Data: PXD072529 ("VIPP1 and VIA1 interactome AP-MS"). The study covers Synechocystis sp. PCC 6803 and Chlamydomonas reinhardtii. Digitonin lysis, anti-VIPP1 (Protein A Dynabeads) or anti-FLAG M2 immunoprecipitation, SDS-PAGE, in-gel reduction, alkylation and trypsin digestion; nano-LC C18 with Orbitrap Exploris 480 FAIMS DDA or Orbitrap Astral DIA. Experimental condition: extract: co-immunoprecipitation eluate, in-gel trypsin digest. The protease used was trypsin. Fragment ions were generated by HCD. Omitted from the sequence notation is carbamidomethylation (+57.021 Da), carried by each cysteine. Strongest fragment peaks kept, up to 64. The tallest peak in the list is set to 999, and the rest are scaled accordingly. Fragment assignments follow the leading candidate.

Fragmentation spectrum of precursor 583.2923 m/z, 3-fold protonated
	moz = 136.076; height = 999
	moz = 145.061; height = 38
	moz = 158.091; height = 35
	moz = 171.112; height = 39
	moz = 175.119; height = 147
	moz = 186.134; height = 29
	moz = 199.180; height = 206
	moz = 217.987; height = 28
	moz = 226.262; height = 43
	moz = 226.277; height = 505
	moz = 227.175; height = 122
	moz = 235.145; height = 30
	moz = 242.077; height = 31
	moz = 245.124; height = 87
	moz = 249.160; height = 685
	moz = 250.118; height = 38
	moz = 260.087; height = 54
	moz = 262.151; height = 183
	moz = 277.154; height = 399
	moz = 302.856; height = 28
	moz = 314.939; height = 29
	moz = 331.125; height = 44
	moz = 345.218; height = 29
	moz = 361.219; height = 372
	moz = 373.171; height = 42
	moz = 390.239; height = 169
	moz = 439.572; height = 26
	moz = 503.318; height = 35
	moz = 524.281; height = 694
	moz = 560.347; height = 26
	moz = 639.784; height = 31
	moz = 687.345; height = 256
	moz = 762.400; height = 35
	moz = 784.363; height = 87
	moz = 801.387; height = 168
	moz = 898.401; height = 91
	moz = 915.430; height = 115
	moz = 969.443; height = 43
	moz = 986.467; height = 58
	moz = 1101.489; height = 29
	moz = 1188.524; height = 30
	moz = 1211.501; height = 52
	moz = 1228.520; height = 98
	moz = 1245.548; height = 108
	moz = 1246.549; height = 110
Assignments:
136.076  imm Y
524.281  y4
249.160  a2
277.154  b2
361.219  y3
687.345  y5
199.180  int. II-CO
262.151  y2
390.239  b3
801.387  y6
175.119  y1
227.175  int. II
915.430  y7
1246.549  y11 isotope
1245.548  y11
1228.520  y11-NH3
898.401  y7-NH3
245.124  y2-NH3
784.363  y6-NH3
986.467  y8
260.087  int. GSD
331.125  int. GSDA
969.443  y8-NH3
373.171  int. LGSD
171.112  int. LG
145.061  int. GS
158.091  y1-NH3
762.400  b7
503.318  b4
242.077  int. GSD-H2O
1188.524  y10
1101.489  y9
560.347  b5
Possible identities:
1) YIILGSDANNYYVSR | near certain
Modified residues: none
Molecular formula: C79H118N20O25
Theoretical neutral mass: 1746.8577 Da
Mass error: -1.5 ppm
Backbone bonds with an ion: 13 of 14